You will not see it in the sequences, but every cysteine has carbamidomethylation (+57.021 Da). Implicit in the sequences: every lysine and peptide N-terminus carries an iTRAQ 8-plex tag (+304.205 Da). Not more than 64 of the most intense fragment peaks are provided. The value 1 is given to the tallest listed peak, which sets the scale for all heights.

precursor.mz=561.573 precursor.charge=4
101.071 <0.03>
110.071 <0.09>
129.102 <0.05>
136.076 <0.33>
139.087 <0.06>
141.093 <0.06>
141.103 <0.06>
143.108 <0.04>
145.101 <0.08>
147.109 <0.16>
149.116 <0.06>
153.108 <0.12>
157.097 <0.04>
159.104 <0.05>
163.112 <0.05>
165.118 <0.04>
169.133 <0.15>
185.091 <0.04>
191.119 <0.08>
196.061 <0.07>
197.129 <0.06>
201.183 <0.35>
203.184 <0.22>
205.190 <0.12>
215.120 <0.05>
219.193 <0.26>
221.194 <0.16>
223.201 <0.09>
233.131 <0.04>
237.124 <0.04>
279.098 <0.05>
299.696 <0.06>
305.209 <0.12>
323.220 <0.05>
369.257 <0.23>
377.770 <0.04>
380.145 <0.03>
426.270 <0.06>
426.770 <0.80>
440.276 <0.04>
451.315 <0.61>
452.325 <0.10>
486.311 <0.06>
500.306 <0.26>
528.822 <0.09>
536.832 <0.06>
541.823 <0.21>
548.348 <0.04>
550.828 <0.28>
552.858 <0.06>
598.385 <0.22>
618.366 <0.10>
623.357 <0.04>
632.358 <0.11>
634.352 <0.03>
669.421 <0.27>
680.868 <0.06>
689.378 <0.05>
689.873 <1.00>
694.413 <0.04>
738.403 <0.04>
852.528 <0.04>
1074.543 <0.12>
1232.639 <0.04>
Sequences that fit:
1) KDFTYDPVAFK (0.99)
Modified residues: only the fixed ones; Calculated mass: 2242.2766 Da; Matched intensity: 59%; Measured neutral mass: 2242.263 Da; Residues the ladder does not order: none
Peaks accounted for:
- 451.32: y1
- 598.39: y2
- 299.70: y2²⁺
- 669.42: y3
- 369.26: b1²⁺
- 852.53: b2
- 426.77: b2²⁺
- 500.31: b3²⁺
- 550.83: b4²⁺
- 632.36: b5²⁺
- 689.87: b6²⁺
- 738.40: b7²⁺
- 541.82: b4-H2O²⁺
- 623.36: b5-H2O²⁺
- 680.87: b6-H2O²⁺
- 169.13: internal PV-CO
- 197.13: internal PV
- 279.10: internal YD
- 380.15: internal TYD
- 136.08: Y immonium
- 305.21: intact tag

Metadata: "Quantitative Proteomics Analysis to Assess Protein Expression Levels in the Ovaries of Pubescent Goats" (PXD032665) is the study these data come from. Source species: Capra hircus. Sample conditions: strain: Anhui white goat; material: ovary; itraq mix: prepubertal and pubertal ovaries. Peptides were produced with trypsin as the protease. Measured on Q Exactive HF.